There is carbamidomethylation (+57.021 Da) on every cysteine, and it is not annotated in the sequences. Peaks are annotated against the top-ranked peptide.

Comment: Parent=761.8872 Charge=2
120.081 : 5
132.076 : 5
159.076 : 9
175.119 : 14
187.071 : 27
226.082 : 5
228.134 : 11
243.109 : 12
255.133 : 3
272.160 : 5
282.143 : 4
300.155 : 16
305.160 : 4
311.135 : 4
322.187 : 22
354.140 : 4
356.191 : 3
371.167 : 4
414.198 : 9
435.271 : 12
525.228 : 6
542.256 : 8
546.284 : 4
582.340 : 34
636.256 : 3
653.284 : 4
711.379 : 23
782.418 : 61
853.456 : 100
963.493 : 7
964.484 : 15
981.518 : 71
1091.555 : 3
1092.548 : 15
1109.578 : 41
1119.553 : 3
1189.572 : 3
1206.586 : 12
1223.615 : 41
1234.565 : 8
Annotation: 853.456 y7, 981.518 y8, 782.418 y6, 1109.578 y9, 1223.615 y10, 582.340 y4, 187.071 b2, 711.379 y5, 322.187 y2, 300.155 b3, 1092.548 y9-NH3, 964.484 y8-NH3, 175.119 y1, 1206.586 y10-NH3, 243.109 internal NQ, 435.271 y3, 228.134 internal LN, 159.076 a2, 414.198 b4, 542.256 b5, 525.228 b5-NH3, 272.160 a3, 120.081 Imm-F, 371.167 internal NQQ, 653.284 b6-NH3, 305.160 y2-NH3, 282.143 b3-H2O, 546.284 y9-H2O^2+, 1091.555 y9-H2O, 356.191 internal LNQ
ID: DALNQQAAEFIFR (0.99)
Modifications: none
Formula: C68H103N19O21
Backbone bonds with an ion: 11 of 12
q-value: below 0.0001
Protein match: Smr domain-containing protein (SMACR_06715, A0A8S8ZFB7)
Species: Sordaria macrospora
Observed mass: 1521.760 Da
Order taken from the database: D1-A2

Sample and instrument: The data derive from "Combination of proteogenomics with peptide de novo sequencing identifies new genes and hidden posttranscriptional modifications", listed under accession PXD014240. The sample was obtained from Sordaria macrospora. Proteins were digested with trypsin.